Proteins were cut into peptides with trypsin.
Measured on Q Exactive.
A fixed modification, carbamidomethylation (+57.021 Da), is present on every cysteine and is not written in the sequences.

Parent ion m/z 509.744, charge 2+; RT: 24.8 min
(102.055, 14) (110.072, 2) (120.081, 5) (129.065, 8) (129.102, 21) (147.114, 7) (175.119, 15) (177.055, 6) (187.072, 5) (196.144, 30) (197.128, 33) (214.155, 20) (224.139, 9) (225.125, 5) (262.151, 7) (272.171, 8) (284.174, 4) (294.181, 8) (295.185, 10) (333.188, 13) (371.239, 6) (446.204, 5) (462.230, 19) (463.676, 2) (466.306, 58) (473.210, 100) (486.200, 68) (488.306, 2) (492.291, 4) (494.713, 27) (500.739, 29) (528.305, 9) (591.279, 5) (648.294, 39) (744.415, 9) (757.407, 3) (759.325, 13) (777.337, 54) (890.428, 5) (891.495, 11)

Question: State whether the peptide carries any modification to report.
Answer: No reportable modification.

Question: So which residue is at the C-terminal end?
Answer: Arginine, written R.

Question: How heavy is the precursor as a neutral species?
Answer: 1017.473 Da, where the mass equals 2 times (m/z − 1.00728).

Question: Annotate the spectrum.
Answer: 175.119 y1 +R, 262.151 y2 +S, 333.188 y3 +A, 462.230 y4 +E, 591.279 y5 +E, 648.294 y6 +G, 777.337 y7 +E, 890.428 y8 +I, 759.325 y7-18, 224.139 b2-18, 225.125 b2-17, 214.155 a2, 500.739 precursor-18(2+), 102.055 imm(E)

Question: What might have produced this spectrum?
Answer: {"QIEGEEASR": 0.99}